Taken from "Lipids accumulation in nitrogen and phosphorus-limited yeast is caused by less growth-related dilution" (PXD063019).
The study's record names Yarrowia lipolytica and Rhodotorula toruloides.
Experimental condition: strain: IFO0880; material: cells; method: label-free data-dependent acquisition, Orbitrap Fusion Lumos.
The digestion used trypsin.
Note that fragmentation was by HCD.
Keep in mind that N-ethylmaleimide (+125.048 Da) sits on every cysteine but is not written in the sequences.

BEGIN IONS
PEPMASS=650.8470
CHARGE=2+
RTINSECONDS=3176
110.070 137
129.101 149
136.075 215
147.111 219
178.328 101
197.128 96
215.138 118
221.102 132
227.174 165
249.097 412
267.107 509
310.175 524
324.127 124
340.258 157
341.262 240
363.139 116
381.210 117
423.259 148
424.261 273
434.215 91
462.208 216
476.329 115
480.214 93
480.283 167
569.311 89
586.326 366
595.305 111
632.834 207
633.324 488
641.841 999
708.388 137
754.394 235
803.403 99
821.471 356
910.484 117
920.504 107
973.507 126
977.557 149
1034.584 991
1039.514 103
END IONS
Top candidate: EHGGVLIDVAYK
Confidence: 99%
Modified residues: none
Elemental formula: C59H93N15O18
Theoretical neutral mass: 1299.6823 Da
Error: -2.2 ppm
Intensity explained: 70%
Bond coverage: 10 of 11
Peak assignments: y1 at 147.111, y2 at 310.175, y3 at 381.210, y4 at 480.283, y5 at 595.305, y6 at 708.388, y7 at 821.471, y9 at 977.557, y10 at 1034.584, y11^2 at 586.326, b2 at 267.107, b3 at 324.127, b5 at 480.214, y1-18 at 129.101, b2-18 at 249.097, b4-18 at 363.139, b5-18 at 462.208, b8-18 at 803.403, b10-18 at 973.507, precursor-18^2 at 641.841, int. LI at 227.174, Imm-H at 110.070, Imm-Y at 136.075